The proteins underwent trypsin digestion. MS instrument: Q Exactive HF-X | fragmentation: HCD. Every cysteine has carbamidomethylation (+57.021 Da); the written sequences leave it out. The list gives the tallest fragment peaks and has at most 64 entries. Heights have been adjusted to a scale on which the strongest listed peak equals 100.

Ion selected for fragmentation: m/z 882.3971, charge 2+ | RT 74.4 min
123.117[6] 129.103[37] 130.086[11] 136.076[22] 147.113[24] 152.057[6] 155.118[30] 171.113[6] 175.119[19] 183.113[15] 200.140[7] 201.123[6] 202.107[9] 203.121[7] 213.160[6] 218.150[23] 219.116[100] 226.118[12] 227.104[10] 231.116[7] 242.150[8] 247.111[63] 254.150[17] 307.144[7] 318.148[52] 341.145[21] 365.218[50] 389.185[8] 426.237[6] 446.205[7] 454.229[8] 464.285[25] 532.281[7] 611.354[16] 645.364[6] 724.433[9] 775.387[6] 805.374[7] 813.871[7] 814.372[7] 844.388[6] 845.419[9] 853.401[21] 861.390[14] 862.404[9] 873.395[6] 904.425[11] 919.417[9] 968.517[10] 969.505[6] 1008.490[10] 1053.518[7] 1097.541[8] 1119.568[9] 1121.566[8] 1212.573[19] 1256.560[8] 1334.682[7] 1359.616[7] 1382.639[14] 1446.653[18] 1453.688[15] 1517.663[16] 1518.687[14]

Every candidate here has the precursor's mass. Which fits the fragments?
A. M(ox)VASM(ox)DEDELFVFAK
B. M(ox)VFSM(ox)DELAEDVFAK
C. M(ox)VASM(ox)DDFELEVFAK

Result: A, M(ox)VASM(ox)DEDELFVFAK.

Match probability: 99%
Fragment assignments: 147.113: y1, 218.150: y2, 365.218: y3, 464.285: y4, 611.354: y5, 724.433: y6, 968.517: y8, 1097.541: y9, 1212.573: y10, 1359.616: y11, 1446.653: y12, 1517.663: y13, 247.111: b2, 318.148: b3, 129.103: y1-H2O, 130.086: y1-NH3, 200.140: y2-H2O, 201.123: y2-NH3, 1382.639: y12-CH4SO, 1453.688: y13-CH4SO, 183.113: b2-CH4SO, 254.150: b3-CH4SO, 219.116: a2, 873.395: p-H2O++, 171.113: VA internal